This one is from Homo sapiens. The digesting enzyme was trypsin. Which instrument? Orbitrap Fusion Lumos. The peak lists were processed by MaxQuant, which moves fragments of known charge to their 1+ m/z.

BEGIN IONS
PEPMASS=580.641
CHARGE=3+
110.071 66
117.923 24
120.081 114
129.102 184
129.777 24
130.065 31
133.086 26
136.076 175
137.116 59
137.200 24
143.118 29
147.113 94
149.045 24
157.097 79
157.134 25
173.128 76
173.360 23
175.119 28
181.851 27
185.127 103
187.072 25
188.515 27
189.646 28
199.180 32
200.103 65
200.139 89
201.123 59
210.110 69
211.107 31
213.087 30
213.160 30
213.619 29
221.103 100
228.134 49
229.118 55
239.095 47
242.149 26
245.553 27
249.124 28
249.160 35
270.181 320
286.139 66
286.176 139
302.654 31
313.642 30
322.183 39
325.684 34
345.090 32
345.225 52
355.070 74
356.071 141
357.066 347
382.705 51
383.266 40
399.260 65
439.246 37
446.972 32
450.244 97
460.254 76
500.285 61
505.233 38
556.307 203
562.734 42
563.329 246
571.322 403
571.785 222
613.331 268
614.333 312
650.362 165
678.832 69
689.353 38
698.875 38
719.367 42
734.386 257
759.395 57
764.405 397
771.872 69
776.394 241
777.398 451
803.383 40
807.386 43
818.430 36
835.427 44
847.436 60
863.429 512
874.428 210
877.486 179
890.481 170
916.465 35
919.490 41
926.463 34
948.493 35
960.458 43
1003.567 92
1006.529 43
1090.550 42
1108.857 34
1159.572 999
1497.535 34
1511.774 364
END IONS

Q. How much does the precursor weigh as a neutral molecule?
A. 1738.901 Da, obtained as 3 × (m/z − 1.00728).

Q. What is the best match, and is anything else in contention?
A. R[Label:13C(6)15N(4)]GYIAYELNSLQHR[Label:13C(6)15N(4)]
Certainty: 0.99

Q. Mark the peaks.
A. 185.127 = y1, 322.183 = y2, 450.244 = y3, 563.329 = y4, 650.362 = y5, 325.684 = y5^2, 764.405 = y6, 382.705 = y6^2, 877.486 = y7, 439.246 = y7^2, 1006.529 = y8, 500.285 = b4, 571.322 = b5, 734.386 = b6, 863.429 = b7, 1090.550 = b9, 1159.572 = b10-H2O, 110.071 = imm. H, 136.076 = imm. Y

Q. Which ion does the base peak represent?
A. For m/z 1159.572, the assignment is b10-H2O: the first 10 residues (RGYIAYELNS), charge 1+ after loss of water.

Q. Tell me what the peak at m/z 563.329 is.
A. The peak at m/z 563.329 comes from y4, that is, the last 4 residues (LQHR), charge 1+.

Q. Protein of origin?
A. Acetyl-CoA carboxylase 2 (ACACB, O00763), residues 1299 to 1312.

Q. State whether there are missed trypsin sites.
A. No site was missed.